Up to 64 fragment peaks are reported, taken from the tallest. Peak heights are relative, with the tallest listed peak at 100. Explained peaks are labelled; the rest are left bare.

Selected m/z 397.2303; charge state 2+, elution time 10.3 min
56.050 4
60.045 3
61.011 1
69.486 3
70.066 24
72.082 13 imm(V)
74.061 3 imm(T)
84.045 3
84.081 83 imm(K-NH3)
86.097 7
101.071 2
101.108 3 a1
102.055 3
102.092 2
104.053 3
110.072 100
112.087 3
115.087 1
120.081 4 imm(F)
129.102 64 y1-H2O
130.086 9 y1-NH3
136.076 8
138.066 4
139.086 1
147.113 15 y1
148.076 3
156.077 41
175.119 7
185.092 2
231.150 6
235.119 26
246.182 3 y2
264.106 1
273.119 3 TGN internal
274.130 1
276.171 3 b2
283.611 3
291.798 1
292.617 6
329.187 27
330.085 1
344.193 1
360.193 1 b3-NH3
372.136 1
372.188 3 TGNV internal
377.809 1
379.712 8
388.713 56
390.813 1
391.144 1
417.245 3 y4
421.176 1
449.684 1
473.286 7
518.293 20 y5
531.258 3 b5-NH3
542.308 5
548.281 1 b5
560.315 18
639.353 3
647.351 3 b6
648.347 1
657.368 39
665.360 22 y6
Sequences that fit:
* KFTGNVK, near certain, 99%
Molecular formula: C36H60N10O10
Precursor mass error: -4.2 ppm
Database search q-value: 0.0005
Measured neutral mass: 792.446 Da
Order not shown by the fragments: G4-N5

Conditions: Sample organism: Methylocystis hydrogenophila. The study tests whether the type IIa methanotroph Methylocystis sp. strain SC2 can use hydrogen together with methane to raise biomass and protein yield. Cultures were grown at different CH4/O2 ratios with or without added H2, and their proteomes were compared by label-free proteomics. Experimental condition: strain: SC2; material: cells. Protein digestion was performed with trypsin. Measured on Q Exactive.